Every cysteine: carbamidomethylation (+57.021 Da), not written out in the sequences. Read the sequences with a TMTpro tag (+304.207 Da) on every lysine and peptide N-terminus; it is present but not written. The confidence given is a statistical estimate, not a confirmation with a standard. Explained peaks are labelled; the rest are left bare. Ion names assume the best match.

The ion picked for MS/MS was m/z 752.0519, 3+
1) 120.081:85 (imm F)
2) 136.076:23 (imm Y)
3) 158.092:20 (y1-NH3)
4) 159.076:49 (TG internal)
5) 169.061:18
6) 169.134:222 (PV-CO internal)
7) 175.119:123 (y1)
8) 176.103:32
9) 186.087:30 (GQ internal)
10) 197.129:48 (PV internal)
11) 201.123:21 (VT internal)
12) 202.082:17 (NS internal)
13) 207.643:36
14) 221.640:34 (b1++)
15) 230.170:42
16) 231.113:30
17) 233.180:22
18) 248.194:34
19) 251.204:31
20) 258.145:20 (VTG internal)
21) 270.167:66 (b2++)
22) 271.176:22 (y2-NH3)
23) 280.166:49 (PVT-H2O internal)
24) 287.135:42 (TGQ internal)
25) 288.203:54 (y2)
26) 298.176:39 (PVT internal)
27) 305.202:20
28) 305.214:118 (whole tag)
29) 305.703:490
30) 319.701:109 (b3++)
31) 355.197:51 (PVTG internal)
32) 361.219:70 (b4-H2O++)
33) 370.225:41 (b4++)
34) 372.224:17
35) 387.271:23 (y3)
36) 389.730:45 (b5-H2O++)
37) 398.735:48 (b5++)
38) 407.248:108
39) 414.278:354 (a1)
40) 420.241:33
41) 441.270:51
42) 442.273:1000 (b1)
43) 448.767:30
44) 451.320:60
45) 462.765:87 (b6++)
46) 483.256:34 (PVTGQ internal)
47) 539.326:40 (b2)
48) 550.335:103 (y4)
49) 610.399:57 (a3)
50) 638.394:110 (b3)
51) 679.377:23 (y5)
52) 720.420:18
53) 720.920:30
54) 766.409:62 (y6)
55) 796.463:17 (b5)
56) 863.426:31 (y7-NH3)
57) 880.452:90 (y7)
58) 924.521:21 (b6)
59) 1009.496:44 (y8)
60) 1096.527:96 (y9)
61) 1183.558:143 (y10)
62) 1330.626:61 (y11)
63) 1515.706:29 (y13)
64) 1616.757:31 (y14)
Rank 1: HPVTGQFSSENSEYVLR
Certainty: 99%
Formula: C93[13C]7H153N25[15N]2O32
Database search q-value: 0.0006
Order not fixed by the main ion series: none

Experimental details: The material is from Rattus norvegicus. Sample conditions: material: whole brain. Peptides were produced with trypsin as the protease. Run on Orbitrap Fusion, fragmented with HCD.